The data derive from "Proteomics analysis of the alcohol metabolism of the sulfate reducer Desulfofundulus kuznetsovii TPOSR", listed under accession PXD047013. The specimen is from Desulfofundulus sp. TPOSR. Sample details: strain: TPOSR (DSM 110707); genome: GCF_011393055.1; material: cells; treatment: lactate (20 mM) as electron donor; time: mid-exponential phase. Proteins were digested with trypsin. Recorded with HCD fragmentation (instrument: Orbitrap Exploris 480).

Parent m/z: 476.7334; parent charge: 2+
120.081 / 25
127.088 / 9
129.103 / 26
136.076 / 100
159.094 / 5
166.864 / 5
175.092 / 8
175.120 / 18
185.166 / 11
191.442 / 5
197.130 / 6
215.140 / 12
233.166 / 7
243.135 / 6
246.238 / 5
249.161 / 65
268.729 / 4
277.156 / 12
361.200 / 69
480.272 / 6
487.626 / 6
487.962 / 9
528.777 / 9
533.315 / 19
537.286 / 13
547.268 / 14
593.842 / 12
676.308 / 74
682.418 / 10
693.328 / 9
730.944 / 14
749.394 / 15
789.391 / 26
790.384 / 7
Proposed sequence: YLEADWR
Estimated confidence: very high
Monoisotopic mass: 951.4450 Da; Precursor error: +7.6 ppm; Bond coverage: 5 of 6; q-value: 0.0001
Fragment assignments:
  136.076 Y immonium
  676.308 y(5)+
  361.200 y(2)+
  249.161 a(2)+
  789.391 y(6)+
  175.120 y(1)+
  547.268 y(4)+
  215.140 internal LE-CO
  277.156 b(2)+
  243.135 internal LE
  159.094 W immonium